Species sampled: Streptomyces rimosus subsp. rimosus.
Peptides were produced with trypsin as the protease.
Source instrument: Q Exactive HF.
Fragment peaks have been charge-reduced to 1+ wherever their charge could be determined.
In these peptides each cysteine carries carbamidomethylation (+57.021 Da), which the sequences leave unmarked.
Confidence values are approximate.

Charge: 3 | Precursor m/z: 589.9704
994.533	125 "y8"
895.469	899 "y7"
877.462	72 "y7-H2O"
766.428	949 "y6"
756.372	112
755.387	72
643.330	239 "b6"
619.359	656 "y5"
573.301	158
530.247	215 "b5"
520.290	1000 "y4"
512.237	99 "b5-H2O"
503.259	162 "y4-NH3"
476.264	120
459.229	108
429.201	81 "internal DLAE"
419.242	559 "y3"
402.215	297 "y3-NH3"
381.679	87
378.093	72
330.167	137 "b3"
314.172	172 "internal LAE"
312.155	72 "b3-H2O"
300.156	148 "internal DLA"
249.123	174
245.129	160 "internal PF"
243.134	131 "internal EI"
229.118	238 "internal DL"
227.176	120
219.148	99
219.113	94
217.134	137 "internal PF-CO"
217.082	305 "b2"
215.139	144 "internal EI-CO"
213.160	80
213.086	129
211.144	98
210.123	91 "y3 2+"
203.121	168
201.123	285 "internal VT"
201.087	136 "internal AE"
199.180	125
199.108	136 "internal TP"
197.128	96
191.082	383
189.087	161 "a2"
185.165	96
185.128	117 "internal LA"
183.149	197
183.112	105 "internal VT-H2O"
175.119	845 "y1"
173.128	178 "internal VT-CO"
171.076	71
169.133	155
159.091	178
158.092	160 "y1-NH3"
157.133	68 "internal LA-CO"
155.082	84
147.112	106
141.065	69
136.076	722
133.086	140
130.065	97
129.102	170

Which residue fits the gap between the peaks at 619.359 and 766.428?
A gap of 147.069 fits phenylalanine (F), residue mass 147.068.

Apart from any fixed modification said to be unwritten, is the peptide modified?
No reportable modification.

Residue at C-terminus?
It is arginine (R).

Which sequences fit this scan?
{"TDLAEIMVEFVTPFR": "99%"}